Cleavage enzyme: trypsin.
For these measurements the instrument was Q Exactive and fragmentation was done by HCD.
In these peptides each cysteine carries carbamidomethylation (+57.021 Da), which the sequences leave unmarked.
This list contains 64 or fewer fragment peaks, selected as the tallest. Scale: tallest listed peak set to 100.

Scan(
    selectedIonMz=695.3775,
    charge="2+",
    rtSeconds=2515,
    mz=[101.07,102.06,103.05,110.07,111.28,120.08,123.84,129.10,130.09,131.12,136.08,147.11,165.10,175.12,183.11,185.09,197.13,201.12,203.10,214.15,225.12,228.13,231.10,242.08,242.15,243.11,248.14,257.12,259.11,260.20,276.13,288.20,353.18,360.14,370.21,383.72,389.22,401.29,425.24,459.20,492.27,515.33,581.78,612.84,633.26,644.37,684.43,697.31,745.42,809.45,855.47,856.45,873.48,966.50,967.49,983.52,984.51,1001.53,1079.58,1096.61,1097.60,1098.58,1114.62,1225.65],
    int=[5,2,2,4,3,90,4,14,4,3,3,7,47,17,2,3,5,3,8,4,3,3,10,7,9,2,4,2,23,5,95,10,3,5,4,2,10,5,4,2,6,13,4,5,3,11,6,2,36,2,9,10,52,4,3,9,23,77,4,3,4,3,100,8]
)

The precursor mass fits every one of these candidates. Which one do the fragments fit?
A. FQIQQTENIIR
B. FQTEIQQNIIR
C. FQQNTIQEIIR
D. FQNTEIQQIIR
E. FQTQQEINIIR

A; FQIQQTENIIR. Matched ions (b and y): 11 for A, 6 for B, 5 for C, 5 for D and 6 for E.

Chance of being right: 0.99
Fragment matches: [(1114.62, "y9"), (276.13, "b2"), (120.08, "immonium F"), (1001.53, "y8"), (873.48, "y7"), (745.42, "y6"), (259.11, "b2-17"), (984.51, "y8-17"), (175.12, "y1"), (515.33, "y4"), (644.37, "y5"), (856.45, "y7-17"), (231.10, "internal TE"), (288.20, "y2"), (389.22, "b3"), (855.47, "y7-18"), (983.52, "y8-18"), (242.15, "internal QI"), (203.10, "internal TE-28"), (1225.65, "y10-17"), (492.27, "y8-18(2+)"), (612.84, "y10-18(2+)"), (101.07, "immonium Q"), (401.29, "y3"), (248.14, "a2"), (370.21, "internal QIQ"), (1097.60, "y9-17"), (214.15, "internal QI-28"), (228.13, "internal NI"), (1096.61, "y9-18"), (257.12, "internal QQ"), (102.06, "immonium E")]